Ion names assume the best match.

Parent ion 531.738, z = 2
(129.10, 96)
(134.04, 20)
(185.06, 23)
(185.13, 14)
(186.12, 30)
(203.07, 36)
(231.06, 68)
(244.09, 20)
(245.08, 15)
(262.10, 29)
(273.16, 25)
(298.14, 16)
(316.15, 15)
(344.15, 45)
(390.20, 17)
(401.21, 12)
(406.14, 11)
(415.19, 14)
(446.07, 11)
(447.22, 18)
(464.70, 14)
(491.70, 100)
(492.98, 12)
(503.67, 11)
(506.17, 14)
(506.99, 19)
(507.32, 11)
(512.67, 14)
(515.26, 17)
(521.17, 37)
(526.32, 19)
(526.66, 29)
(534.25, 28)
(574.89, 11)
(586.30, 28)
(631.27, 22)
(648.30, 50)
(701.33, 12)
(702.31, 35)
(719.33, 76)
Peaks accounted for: y1 at 134.04 | internal-IA at 185.13 | internal-GK at 186.12 | a2 at 203.07 | b2 at 231.06 | y2-18 at 244.09 | y2-17 at 245.08 | y2 at 262.10 | internal-SGK at 273.16 | a3 at 316.15 | b3 at 344.15 | y3 at 390.20 | internal-SGKQ at 401.21 | b4 at 415.19 | y4 at 447.22 | y5 at 534.25 | y6-17 at 631.27 | y6 at 648.30 | y7-18 at 701.33 | y7-17 at 702.31 | y7 at 719.33
Potential peptides: {"DDIANSGKQD": "high"}
Monoisotopic mass: 1061.4625 Da
Matched intensity: 55%
Backbone bonds with an ion: 8 of 9
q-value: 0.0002
Taxon: Trichoplusia ni
Precursor neutral mass: 1061.461 Da

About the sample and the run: The analysed material came from Trichoplusia ni. Experimental condition: strain: High Five cells; material: purified recombinant human UBR4/KCMF1/CALM1 complex with copurified insect proteins; extract: HisTrap affinity and size-exclusion purification. Digested with Asp-N. The peptide ions were fragmented by HCD; the mass spectrometer was Orbitrap Exploris 480.